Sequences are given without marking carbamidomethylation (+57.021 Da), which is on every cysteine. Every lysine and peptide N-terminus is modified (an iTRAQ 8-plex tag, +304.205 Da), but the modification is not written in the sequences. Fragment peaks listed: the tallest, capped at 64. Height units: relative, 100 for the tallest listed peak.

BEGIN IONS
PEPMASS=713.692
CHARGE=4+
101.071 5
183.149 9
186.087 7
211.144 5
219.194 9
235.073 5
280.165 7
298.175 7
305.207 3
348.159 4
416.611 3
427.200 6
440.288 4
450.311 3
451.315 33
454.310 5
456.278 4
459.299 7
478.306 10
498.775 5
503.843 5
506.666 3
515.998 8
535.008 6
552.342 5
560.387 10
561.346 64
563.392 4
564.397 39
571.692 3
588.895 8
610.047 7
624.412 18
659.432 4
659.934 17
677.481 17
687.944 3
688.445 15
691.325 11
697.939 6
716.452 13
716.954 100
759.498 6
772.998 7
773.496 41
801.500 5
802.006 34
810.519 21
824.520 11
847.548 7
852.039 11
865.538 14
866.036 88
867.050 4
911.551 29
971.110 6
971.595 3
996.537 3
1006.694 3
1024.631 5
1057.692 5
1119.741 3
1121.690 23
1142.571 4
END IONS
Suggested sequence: KVAVLGAAGGIGQPLSM(ox)LLK, very strong, 99%
Mods: oxidation on M17 | Theoretical neutral mass: 2850.7497 Da | Explained intensity: 76% | Cleavages seen: 17 of 19 | Protein: malate dehydrogenase (PTTT1_LOCUS33337, A0A8J9S8V5)
Fragment matches: b10 2+ at 716.954, b13 2+ at 866.036, y7 2+ at 561.346, b11 2+ at 773.496, y2 at 564.397, b12 2+ at 802.006, y1 at 451.315, y5 at 911.551, y7 at 1121.690, b7 2+ at 624.412, y3 at 677.481, b8 2+ at 659.934, b9 2+ at 688.445, y4 at 824.520, b5 2+ at 560.387, internal PL-CO at 183.149, b6 2+ at 588.895, internal PLS-H2O at 280.165, internal PLS at 298.175, y5-CH4SO at 847.548, internal GQ at 186.087, b15 2+ at 971.110, internal SM(ox) at 235.073, b3 2+ at 454.310, b4 2+ at 503.843, y7-H2O 2+ at 552.342, y7-CH4SO at 1057.692, immonium Q at 101.071, y6 at 1024.631, internal PL at 211.144, y5 2+ at 456.278, internal LSM(ox) at 348.159

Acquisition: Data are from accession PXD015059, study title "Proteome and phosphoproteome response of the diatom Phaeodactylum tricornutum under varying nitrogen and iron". The specimen is from Phaeodactylum tricornutum. Conditions of this sample: material: cells. Digestion was done with trypsin. These spectra were measured on LTQ Orbitrap Velos.